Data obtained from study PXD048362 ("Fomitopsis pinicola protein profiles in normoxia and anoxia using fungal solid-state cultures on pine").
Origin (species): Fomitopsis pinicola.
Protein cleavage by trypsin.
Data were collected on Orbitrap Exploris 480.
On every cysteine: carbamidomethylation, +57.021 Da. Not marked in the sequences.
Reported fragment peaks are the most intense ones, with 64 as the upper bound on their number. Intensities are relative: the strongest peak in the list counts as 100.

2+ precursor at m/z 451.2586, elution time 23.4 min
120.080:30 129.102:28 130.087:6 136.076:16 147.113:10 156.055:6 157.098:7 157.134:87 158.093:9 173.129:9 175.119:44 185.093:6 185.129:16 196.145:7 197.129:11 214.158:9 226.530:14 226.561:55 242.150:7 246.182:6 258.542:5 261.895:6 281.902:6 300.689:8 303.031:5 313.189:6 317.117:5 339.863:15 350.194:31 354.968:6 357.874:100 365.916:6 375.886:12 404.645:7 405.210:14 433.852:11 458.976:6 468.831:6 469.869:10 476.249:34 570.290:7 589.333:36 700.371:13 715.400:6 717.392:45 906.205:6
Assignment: AIQIATER
Posterior probability: 99%
Also possible: none
PTMs: none
Calculated monoisotopic mass: 900.5029 Da
Mass error: -0.3 ppm
Backbone bonds with an ion: 5 of 7
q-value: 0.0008
Peaks accounted for:
120.080 30 n/a
129.102 28 n/a
130.087 6 n/a
136.076 16 n/a
147.113 10 n/a
156.055 6 n/a
157.098 7 n/a
157.134 87 a(2)
158.093 9 y(1)-NH3
173.129 9 n/a
175.119 44 y(1)
185.093 6 n/a
185.129 16 b(2)
196.145 7 n/a
197.129 11 n/a
214.158 9 n/a
226.530 14 n/a
226.561 55 n/a
242.150 7 int(IQ)
246.182 6 n/a
258.542 5 n/a
261.895 6 n/a
281.902 6 n/a
300.689 8 n/a
303.031 5 n/a
313.189 6 b(3)
317.117 5 n/a
339.863 15 n/a
350.194 31 y(6)-H2O++
354.968 6 n/a
357.874 100 n/a
365.916 6 n/a
375.886 12 n/a
404.645 7 n/a
405.210 14 y(3)
433.852 11 n/a
458.976 6 n/a
468.831 6 n/a
469.869 10 n/a
476.249 34 y(4)
570.290 7 n/a
589.333 36 y(5)
700.371 13 y(6)-NH3
715.400 6 n/a
717.392 45 y(6)
906.205 6 n/a